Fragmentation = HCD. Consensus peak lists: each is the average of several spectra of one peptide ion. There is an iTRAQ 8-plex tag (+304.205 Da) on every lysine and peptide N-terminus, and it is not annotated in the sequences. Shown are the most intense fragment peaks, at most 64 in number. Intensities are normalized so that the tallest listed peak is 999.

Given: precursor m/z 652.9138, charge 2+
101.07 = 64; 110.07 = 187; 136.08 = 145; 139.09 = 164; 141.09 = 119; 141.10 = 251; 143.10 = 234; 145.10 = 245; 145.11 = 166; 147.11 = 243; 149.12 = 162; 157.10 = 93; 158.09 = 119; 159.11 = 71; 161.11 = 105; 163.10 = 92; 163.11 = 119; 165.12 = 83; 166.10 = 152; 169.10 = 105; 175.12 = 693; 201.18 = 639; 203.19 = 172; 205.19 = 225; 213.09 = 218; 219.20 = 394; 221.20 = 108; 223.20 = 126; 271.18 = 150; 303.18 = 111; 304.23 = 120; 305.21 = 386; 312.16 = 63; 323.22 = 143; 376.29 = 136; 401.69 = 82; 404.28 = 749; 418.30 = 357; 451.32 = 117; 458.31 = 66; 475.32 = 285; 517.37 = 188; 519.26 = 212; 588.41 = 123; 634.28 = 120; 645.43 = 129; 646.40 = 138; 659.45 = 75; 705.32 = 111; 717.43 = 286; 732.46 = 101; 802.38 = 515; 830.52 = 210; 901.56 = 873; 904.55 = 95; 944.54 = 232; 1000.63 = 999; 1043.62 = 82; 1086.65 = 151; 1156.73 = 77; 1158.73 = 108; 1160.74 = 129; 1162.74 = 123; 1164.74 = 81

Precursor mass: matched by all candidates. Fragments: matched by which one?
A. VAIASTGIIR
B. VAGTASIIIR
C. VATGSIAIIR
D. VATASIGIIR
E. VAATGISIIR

A - VAIASTGIIR.

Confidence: secure
Peaks accounted for: {"175.12": "y1", "458.31": "y4", "646.40": "y6", "717.43": "y7", "830.52": "y8", "901.56": "y9", "404.28": "b1", "475.32": "b2", "588.41": "b3", "659.45": "b4", "904.55": "b7", "158.09": "y1-NH3", "271.18": "y2-NH3", "376.29": "a1", "305.21": "cleaved tag"}